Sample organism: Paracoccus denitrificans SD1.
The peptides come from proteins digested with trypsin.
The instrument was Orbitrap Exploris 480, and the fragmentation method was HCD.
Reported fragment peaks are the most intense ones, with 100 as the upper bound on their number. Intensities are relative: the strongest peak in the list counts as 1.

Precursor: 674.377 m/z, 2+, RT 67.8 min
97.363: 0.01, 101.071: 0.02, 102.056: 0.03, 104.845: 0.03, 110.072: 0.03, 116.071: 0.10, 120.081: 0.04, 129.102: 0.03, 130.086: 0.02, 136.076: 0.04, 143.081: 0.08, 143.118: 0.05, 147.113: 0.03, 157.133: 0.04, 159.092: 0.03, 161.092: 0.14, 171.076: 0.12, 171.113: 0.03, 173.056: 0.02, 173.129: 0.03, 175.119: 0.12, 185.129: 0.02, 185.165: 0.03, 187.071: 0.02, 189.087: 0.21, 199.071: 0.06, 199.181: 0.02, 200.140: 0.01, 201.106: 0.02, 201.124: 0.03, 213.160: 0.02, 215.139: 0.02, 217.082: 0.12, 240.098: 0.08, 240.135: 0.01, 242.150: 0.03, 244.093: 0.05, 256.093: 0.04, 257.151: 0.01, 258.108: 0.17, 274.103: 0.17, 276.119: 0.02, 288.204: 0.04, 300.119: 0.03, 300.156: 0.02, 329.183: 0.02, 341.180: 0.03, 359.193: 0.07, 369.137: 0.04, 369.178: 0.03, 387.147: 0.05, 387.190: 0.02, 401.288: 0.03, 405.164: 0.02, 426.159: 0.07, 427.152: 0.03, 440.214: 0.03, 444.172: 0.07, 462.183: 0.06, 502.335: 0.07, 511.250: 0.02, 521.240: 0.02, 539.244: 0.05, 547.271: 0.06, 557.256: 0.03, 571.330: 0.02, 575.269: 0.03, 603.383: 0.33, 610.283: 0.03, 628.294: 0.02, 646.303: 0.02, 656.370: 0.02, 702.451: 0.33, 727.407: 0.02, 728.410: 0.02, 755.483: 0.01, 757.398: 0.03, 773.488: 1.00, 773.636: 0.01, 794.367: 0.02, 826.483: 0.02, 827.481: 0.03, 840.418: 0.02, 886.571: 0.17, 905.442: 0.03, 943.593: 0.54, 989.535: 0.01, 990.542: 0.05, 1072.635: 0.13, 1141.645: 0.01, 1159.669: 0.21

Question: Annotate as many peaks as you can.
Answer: 102.056 (E immonium) | 143.118 (internal-GI-CO) | 157.133 (internal-IA-CO) | 161.092 (a2) | 171.076 (b2-H2O) | 171.113 (internal-GI) | 173.129 (internal-VT-CO) | 175.119 (y1) | 185.129 (internal-IA) | 187.071 (internal-EG) | 189.087 (b2) | 199.071 (internal-SE-H2O) | 201.124 (internal-VT) | 215.139 (internal-TL) | 217.082 (internal-SE) | 242.150 (internal-GIA) | 256.093 (internal-SEG-H2O) | 258.108 (b3-H2O) | 274.103 (internal-SEG) | 276.119 (b3) | 288.204 (y2) | 300.156 (internal-EGI) | 387.147 (b4-H2O) | 387.190 (internal-SEGI) | 401.288 (y3) | 405.164 (b4) | 444.172 (b5-H2O) | 462.183 (b5) | 502.335 (y4) | 547.271 (a6) | 557.256 (b6-H2O) | 571.330 (y11-H2O^2) | 575.269 (b6) | 603.383 (y5) | 628.294 (b7-H2O) | 646.303 (b7) | 702.451 (y6) | 755.483 (y7-H2O) | 773.488 (y7) | 886.571 (y8) | 943.593 (y9) | 1072.635 (y10) | 1159.669 (y11)

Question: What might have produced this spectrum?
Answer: STSEGIAVTTLLR, 99%

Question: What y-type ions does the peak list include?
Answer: y1, y2, y3, y4, y5, y6, y7, y8, y9, y10 and y11.

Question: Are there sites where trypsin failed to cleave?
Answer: Missed cleavages: none.

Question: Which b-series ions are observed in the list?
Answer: b2, b3, b4, b5, b6 and b7.

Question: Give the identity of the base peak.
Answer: What appears at m/z 773.488 is y7, namely the last 7 residues (AVTTLLR), charge 1+.